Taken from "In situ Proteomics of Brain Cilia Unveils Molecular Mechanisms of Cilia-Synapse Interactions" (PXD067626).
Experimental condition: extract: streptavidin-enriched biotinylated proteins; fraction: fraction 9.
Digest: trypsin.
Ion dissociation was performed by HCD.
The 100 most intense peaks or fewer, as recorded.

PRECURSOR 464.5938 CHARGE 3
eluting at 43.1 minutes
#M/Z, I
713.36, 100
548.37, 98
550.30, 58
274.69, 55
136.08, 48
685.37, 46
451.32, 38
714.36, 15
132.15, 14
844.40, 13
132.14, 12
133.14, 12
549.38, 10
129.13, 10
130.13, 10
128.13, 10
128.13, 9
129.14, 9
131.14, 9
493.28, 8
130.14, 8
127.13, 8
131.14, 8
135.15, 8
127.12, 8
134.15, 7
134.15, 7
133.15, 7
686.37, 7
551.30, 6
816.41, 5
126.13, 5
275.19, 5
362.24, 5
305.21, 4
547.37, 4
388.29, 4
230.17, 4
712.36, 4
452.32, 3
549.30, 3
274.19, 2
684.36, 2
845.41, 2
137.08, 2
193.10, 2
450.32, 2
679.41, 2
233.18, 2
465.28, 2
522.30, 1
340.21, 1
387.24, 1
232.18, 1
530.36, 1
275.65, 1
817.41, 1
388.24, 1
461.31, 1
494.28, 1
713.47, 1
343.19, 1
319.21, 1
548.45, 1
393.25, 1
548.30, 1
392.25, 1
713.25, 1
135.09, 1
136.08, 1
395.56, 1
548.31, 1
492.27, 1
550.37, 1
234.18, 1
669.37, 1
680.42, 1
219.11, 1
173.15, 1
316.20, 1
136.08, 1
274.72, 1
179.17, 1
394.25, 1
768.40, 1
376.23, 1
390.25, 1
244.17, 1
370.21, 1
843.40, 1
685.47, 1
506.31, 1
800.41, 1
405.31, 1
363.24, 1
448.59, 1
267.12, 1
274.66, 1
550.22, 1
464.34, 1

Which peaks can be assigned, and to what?
| m/z | ion |
|---|---|
| 713.36 | b4+ |
| 548.37 | y2+ |
| 550.30 | b3+ |
| 274.69 | y2++ |
| 136.08 | Y immonium |
| 685.37 | a4+ |
| 451.32 | y1+ |
| 714.36 | b4+ isotope |
| 132.15 | tag reporter |
| 844.40 | b5+ |
| 132.14 | tag reporter |
| 133.14 | tag reporter |
| 549.38 | y2+ isotope |
| 129.13 | tag reporter |
| 130.13 | tag reporter |
| 128.13 | tag reporter |
| 128.13 | tag reporter |
| 129.14 | tag reporter |
| 131.14 | tag reporter |
| 493.28 | b2+ |
| 130.14 | tag reporter |
| 127.13 | tag reporter |
| 131.14 | tag reporter |
| 135.15 | tag reporter |
| 127.12 | tag reporter |
| 134.15 | tag reporter |
| 134.15 | tag reporter |
| 133.15 | tag reporter |
| 686.37 | a4+ isotope |
| 551.30 | b3+ isotope |
| 816.41 | a5+ |
| 126.13 | tag reporter |
| 275.19 | y2++ isotope |
| 362.24 | b1+ |
| 305.21 | intact tag |
| 452.32 | y1+ isotope |
| 845.41 | b5+ isotope |
| 137.08 | Y immonium isotope |
| 679.41 | y3+ |
| 522.30 | a3+ |
| 340.21 | y3++ |
| 530.36 | y2-H2O+ |
| 817.41 | a5+ isotope |
| 494.28 | b2+ isotope |
| 680.42 | y3+ isotope |
| 363.24 | b1+ isotope |

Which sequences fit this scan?
(tmtpro)-GMGYMPK(tmtpro)
Est. probability: 0.99
Competing matches: none

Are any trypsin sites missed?
No missed cleavages.

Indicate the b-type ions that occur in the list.
b1, b2, b3, b4 and b5.

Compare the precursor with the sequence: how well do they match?
The calculated m/z equals 464.5939; accordingly, the error equals -0.2 ppm.

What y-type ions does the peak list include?
y1, y2 and y3.